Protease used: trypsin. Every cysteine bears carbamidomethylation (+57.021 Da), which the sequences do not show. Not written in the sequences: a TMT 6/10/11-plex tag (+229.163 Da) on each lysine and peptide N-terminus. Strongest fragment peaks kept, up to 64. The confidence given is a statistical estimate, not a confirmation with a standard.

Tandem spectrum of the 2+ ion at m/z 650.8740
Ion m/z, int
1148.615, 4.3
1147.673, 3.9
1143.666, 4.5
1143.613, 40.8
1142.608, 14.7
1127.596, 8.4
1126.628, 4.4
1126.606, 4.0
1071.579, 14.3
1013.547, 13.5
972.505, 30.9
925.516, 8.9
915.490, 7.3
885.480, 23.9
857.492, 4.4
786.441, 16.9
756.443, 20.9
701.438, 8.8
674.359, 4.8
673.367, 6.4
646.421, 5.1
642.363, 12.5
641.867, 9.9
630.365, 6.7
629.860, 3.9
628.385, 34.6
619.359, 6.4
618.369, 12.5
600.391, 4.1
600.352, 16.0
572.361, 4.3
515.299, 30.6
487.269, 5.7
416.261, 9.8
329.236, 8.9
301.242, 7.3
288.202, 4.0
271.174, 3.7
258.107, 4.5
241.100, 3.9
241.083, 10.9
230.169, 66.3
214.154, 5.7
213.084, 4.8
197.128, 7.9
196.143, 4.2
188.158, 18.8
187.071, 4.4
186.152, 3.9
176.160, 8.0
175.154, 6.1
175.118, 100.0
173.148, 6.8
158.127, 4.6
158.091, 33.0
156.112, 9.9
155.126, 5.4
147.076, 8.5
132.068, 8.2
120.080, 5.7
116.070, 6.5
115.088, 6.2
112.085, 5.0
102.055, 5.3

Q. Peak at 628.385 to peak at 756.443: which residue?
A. That is a gap of 128.058, so it matches glutamine (Q) (residue mass 128.059).

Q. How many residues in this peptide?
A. The peptide is 9 residues long.

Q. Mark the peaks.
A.
| m/z | ion |
|---|---|
| 175.118 | y1 |
| 230.169 | intact tag |
| 628.385 | b4 |
| 158.091 | y1-17 |
| 972.505 | y8 |
| 515.299 | b3 |
| 885.480 | b6 |
| 756.443 | b5 |
| 786.441 | y6 |
| 1013.547 | b7 |
| 642.363 | precursor-17^2 |
| 641.867 | precursor-18^2 |
| 416.261 | y3 |
| 329.236 | b1 |
| 301.242 | a1 |
| 915.490 | y7 |
| 673.367 | y5 |
| 102.055 | imm(E) |
| 258.107 | internal QE |
| 857.492 | a6 |
| 187.071 | internal GE |
| 1126.628 | b8 |
| 600.391 | a4 |
| 288.202 | y2 |
| 271.174 | y2-17 |

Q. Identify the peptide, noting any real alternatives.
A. {"VGELQEQLR": "99%"}

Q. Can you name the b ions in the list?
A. b1, b3, b4, b5, b6, b7 and b8.

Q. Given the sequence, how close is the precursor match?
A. The computed m/z is 650.8748; the error is therefore -1.2 ppm.